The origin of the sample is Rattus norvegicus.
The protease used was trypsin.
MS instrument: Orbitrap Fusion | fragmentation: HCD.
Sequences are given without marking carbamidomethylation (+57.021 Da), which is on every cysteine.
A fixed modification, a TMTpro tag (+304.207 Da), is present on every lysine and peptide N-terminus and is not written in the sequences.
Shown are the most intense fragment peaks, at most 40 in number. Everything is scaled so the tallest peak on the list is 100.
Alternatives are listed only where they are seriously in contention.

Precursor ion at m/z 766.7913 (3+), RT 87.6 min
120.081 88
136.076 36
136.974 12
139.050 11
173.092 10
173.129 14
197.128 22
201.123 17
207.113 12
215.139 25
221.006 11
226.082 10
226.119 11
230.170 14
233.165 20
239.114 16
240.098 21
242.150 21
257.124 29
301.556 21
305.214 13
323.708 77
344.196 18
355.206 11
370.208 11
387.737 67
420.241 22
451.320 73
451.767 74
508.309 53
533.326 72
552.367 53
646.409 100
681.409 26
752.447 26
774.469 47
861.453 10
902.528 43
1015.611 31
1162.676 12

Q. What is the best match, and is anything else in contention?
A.
- DILQQLFITAVAETK (99%)

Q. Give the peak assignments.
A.
451.320	y1
552.367	y2
681.409	y3
752.447	y4
420.241	b1
533.326	b2
646.409	b3
774.469	b4
902.528	b5
1015.611	b6
1162.676	b7
173.092	TA internal
197.128	IT-H2O internal
215.139	IT internal
242.150	LQ internal
257.124	QQ internal
370.208	LQQ internal
120.081	imm(F)
305.214	whole tag